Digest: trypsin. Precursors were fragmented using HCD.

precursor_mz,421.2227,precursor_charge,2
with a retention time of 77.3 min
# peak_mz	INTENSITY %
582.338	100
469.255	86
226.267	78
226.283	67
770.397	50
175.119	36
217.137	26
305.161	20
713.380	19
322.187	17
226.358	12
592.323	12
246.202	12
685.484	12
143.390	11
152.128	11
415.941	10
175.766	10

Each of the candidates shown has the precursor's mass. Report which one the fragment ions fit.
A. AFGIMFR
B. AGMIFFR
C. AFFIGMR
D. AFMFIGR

Answer: B (AGMIFFR). Counting the matched b and y ions gives 3 for A, 6 for B, 2 for C and 2 for D.

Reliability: 99%
Marked peaks: 175.119: y1, 305.161: y2-NH3, 322.187: y2, 469.255: y3, 582.338: y4, 713.380: y5, 770.397: y6